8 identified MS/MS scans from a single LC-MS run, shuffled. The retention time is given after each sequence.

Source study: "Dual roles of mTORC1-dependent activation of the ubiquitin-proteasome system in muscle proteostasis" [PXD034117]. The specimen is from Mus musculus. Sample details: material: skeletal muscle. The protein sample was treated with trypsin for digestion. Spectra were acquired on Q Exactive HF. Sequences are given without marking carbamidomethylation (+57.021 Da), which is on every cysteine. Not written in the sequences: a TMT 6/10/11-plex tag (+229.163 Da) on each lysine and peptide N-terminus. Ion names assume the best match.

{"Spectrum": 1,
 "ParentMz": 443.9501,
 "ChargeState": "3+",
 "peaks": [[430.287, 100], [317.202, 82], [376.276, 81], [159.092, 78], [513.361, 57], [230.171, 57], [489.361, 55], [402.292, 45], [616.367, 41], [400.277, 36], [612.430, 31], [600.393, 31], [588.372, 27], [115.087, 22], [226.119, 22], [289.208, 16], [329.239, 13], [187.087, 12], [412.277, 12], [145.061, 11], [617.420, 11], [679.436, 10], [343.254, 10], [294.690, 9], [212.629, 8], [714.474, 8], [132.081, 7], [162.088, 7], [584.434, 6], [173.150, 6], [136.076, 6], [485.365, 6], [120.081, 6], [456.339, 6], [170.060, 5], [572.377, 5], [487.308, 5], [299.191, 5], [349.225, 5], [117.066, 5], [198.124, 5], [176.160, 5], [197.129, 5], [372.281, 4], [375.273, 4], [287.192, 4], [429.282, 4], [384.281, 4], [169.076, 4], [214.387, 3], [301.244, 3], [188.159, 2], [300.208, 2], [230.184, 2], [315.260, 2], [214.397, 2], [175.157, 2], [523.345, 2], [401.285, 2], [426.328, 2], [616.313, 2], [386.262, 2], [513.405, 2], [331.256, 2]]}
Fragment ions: 376.276 = y1 +K | 489.361 = y2 +I | 617.420 = y3 +Q | 714.474 = y4 +P | 317.202 = b1 +S | 430.287 = b2 +L | 616.367 = b3 +W | 600.393 = y3-NH3 | 349.225 = y4-NH3++ | 412.277 = b2-H2O | 289.208 = a1 | 402.292 = a2 | 588.372 = a3 | 198.124 = int PQ-CO | 226.119 = int PQ | 159.092 = W immonium | 230.171 = intact tag
Match: SLWPQIK, probability 99%
tR = 62.8 min

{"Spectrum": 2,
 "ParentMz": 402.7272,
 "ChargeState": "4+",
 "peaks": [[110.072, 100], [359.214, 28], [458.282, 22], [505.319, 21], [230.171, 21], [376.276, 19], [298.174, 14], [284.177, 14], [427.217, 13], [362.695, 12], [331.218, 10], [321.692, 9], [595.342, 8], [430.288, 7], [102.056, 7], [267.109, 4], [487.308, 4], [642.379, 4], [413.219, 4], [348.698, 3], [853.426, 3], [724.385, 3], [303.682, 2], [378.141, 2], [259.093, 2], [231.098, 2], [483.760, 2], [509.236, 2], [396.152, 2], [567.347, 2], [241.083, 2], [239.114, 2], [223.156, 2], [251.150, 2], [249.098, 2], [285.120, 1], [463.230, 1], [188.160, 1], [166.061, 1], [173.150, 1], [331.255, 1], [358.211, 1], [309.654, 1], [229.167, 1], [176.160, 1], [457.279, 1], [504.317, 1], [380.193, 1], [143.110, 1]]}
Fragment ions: 376.276 = y1 +K | 505.319 = y2 +E | 642.379 = y3 +H | 321.692 = y3++ | 359.214 = b1 +E | 458.282 = b2 +V | 595.342 = b3 +H | 298.174 = b3++ | 724.385 = b4 +E | 362.695 = b4++ | 853.426 = b5 +E | 427.217 = b5++ | 483.760 = b6++ +L | 487.308 = y2-H2O | 331.218 = a1 | 430.288 = a2 | 567.347 = a3 | 223.156 = int LH-CO | 231.098 = int EE-CO | 239.114 = int HE-CO | 241.083 = int EE-H2O | 249.098 = int HE-H2O | 251.150 = int LH | 259.093 = int EE | 267.109 = int HE | 378.141 = int HEE-H2O | 380.193 = int ELH | 396.152 = int HEE | 509.236 = int HEEL | 102.056 = E immonium | 110.072 = H immonium | 230.171 = intact tag
Match: EVHEELHEK, probability 99%
tR = 24.2 min

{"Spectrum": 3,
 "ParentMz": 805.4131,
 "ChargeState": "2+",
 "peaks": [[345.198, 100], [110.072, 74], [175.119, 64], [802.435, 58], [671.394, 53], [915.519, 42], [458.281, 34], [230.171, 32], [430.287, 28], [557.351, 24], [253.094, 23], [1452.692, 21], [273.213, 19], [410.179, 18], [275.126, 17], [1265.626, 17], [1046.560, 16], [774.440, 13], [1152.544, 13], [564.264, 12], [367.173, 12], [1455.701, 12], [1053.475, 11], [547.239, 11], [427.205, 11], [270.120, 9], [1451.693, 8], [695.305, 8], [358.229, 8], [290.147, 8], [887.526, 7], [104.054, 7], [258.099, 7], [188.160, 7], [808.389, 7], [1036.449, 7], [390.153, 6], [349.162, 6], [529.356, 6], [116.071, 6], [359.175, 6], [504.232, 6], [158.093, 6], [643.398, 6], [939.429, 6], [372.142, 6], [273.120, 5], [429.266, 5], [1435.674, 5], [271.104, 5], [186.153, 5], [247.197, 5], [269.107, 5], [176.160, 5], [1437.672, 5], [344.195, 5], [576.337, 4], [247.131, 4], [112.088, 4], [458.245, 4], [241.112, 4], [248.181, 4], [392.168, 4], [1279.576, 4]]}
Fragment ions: 175.119 = y1 +R | 290.147 = y2 +D | 427.205 = y3 +H | 564.264 = y4 +H | 695.305 = y5 +M | 808.389 = y6 +L | 939.429 = y7 +M | 1053.475 = y8 +N | 1152.544 = y9 +V | 1265.626 = y10 +I | 345.198 = b1 +D | 458.281 = b2 +I | 557.351 = b3 +V | 671.394 = b4 +N | 802.435 = b5 +M | 915.519 = b6 +L | 1046.560 = b7 +M | 158.093 = y1-NH3 | 273.120 = y2-NH3 | 410.179 = y3-NH3 | 547.239 = y4-NH3 | 1036.449 = y8-NH3 | 430.287 = a2 | 529.356 = a3 | 643.398 = a4 | 774.440 = a5 | 887.526 = a6 | 241.112 = int MH-CO | 247.131 = int HH-CO | 253.094 = int HD | 269.107 = int MH | 275.126 = int HH | 359.175 = int NML | 390.153 = int HHD | 458.245 = int IVNM | 104.054 = M immonium | 110.072 = H immonium | 112.088 = R-NH3 immonium | 230.171 = intact tag
Match: DIVNMLMHHDR, probability 99%
tR = 51.4 min

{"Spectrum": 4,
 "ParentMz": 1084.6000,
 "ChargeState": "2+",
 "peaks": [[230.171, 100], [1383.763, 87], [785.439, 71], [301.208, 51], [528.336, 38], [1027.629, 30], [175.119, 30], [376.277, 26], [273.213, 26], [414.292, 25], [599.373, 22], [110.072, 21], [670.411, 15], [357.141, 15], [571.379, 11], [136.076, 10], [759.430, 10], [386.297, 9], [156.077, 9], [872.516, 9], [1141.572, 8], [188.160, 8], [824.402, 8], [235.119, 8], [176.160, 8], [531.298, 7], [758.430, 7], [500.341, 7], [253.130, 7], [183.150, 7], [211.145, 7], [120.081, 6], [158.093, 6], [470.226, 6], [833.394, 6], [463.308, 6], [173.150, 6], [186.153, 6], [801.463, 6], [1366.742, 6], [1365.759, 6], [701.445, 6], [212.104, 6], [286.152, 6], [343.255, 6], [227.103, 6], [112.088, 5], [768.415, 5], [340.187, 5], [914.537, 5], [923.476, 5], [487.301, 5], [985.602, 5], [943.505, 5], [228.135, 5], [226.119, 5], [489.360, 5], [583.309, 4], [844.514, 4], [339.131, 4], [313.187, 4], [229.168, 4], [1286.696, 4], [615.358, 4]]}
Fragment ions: 175.119 = y1 +R | 487.301 = y4 +ALQ | 615.358 = y5 +Q | 801.463 = y7 +SV | 914.537 = y8 +L | 1027.629 = y9 +L | 1383.763 = y13 | 301.208 = b1 +A | 414.292 = b2 +L | 528.336 = b3 +N | 599.373 = b4 +A | 670.411 = b5 +A | 785.439 = b6 +D | 1141.572 = b10 | 158.093 = y1-NH3 | 286.152 = y2-NH3 | 1365.759 = y13-H2O | 1366.742 = y13-NH3 | 768.415 = b6-NH3 | 273.213 = a1 | 386.297 = a2 | 500.341 = a3 | 571.379 = a4 | 228.135 = int LN | 313.187 = int QAL | 357.141 = int DPGS | 470.226 = int PGSDL | 583.309 = int PGSDLL | 112.088 = R-NH3 immonium | 230.171 = intact tag
Match: ALNAADPGSDLLSVQALQR, probability 99%
tR = 71.1 min

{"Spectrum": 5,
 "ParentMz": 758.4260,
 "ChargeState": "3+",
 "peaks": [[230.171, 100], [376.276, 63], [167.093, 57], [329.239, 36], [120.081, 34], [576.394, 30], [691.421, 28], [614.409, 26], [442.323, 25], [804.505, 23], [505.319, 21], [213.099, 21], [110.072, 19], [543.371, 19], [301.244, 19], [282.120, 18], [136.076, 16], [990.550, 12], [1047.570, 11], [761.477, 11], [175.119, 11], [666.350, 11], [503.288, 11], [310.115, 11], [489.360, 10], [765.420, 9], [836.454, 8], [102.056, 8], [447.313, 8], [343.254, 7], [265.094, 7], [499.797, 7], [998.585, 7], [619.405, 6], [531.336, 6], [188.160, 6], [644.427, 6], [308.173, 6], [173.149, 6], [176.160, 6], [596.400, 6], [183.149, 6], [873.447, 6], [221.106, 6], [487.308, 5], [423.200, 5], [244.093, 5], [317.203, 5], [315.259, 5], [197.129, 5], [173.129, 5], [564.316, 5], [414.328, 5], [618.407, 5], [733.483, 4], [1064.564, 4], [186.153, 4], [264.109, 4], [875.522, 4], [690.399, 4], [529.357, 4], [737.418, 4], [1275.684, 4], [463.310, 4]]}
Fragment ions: 376.276 = y1 +K | 489.360 = y2 +L | 576.394 = y3 +S | 691.421 = y4 +D | 804.505 = y5 +L | 329.239 = b1 +V | 442.323 = b2 +I | 543.371 = b3 +T | 614.409 = b4 +A | 761.477 = b5 +F | 875.522 = b6 +N | 990.550 = b7 +D | 596.400 = b4-H2O | 301.244 = a1 | 414.328 = a2 | 733.483 = a5 | 110.072 = H immonium | 120.081 = F immonium | 230.171 = intact tag
Match: VITAFNDDLNHLDSLK, probability 99%
Probable second peptide in the scan: LCYVALDFEQEM(ox)ATAASSSSLEK (4+, m/z 756.88): 503.288 = b2 | 505.319 = y2 | 618.407 = y3 | 666.350 = b3 | 765.420 = b4 | 836.454 = b5 | 1064.564 = b7
tR = 71.1 min

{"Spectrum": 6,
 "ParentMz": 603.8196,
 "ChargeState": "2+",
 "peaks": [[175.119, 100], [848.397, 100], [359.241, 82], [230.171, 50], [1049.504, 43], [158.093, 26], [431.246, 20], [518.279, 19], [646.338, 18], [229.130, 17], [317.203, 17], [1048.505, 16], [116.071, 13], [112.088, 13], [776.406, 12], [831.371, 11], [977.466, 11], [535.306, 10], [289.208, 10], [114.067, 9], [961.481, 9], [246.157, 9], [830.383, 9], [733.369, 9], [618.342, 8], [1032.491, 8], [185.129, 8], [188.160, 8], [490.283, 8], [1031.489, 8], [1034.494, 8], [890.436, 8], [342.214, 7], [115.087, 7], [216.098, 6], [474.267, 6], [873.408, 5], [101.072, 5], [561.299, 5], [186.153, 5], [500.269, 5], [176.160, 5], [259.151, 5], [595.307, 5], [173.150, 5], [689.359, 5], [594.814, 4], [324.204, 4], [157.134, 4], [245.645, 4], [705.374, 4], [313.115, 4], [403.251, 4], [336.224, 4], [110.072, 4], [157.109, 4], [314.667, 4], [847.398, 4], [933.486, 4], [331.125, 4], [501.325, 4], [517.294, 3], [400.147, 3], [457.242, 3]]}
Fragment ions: 175.119 = y1 +R | 246.157 = y2 +A | 359.241 = y3 +L | 474.267 = y4 +D | 561.299 = y5 +S | 689.359 = y6 +Q | 890.436 = y8 +NS | 317.203 = b1 +S | 431.246 = b2 +N | 518.279 = b3 +S | 646.338 = b4 +Q | 733.369 = b5 +S | 848.397 = b6 +D | 961.481 = b7 +L | 157.109 = y1-H2O | 158.093 = y1-NH3 | 229.130 = y2-NH3 | 342.214 = y3-NH3 | 457.242 = y4-NH3 | 873.408 = y8-NH3 | 500.269 = b3-H2O | 830.383 = b6-H2O | 831.371 = b6-NH3 | 289.208 = a1 | 403.251 = a2 | 490.283 = a3 | 618.342 = a4 | 705.374 = a5 | 933.486 = a7 | 594.814 = p-H2O++ | 595.307 = p-NH3++ | 157.134 = int LA-CO | 185.129 = int LA | 216.098 = int SQ | 313.115 = int QSD-H2O | 331.125 = int QSD | 101.072 = Q immonium | 112.088 = R-NH3 immonium | 230.171 = intact tag
Match: SNSQSDLAR, probability 99%
tR = 18.9 min

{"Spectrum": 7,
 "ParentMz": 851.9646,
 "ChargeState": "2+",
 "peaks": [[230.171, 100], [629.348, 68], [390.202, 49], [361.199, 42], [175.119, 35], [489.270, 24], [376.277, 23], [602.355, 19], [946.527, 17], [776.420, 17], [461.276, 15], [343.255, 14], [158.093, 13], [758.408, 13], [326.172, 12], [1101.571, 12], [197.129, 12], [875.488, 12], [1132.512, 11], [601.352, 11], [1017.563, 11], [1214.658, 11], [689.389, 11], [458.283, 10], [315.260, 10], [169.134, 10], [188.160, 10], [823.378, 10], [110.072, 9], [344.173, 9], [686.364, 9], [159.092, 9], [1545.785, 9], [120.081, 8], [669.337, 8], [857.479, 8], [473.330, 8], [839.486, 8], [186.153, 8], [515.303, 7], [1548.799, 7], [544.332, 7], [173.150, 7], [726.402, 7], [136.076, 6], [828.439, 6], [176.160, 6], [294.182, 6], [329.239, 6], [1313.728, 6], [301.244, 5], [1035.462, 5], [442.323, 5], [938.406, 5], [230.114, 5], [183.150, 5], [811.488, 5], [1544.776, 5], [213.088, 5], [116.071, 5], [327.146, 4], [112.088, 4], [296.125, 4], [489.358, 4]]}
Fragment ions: 175.119 = y1 +R | 361.199 = y2 +W | 686.364 = y5 +PVE | 828.439 = y7 +AA | 1101.571 = y10 +SSV | 1214.658 = y11 +L | 1313.728 = y12 +V | 390.202 = b1 +C | 489.270 = b2 +V | 602.355 = b3 +L | 689.389 = b4 +S | 776.420 = b5 +S | 875.488 = b6 +V | 946.527 = b7 +A | 1017.563 = b8 +A | 158.093 = y1-NH3 | 344.173 = y2-NH3 | 669.337 = y5-NH3 | 758.408 = b5-H2O | 857.479 = b6-H2O | 461.276 = a2 | 169.134 = int PV-CO | 197.129 = int PV | 326.172 = int PVE | 112.088 = R-NH3 immonium | 159.092 = W immonium | 230.171 = intact tag
Match: CVLSSVAAPVEWR, probability 99%
tR = 64.1 min

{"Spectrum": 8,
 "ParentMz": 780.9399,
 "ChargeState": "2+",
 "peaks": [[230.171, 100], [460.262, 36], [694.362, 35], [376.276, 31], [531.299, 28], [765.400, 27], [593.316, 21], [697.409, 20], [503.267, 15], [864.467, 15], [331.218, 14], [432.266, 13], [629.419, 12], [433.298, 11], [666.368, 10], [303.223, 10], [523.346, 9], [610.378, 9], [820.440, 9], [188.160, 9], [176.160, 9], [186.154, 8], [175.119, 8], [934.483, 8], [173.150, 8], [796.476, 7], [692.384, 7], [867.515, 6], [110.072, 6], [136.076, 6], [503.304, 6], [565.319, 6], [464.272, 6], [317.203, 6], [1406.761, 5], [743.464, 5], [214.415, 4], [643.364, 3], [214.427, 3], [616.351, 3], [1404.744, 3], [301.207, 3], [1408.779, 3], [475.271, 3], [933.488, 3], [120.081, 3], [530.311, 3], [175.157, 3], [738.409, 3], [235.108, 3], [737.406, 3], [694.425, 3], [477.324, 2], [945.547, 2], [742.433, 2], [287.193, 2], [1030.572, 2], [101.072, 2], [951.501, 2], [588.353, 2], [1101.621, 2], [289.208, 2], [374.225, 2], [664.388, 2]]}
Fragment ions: 376.276 = y1 +K | 523.346 = y2 +F | 610.378 = y3 +S | 697.409 = y4 +S | 796.476 = y5 +V | 867.515 = y6 +A | 1030.572 = y7 +Y | 1101.621 = y8 +A | 331.218 = b1 +T | 460.262 = b2 +E | 531.299 = b3 +A | 694.362 = b4 +Y | 765.400 = b5 +A | 864.467 = b6 +V | 951.501 = b7 +S | 933.488 = b7-H2O | 303.223 = a1 | 432.266 = a2 | 503.304 = a3 | 666.368 = a4 | 737.406 = a5 | 235.108 = int AY | 120.081 = F immonium | 136.076 = Y immonium | 230.171 = intact tag
Match: TEAYAVSSFK, probability 99%
tR = 48.3 min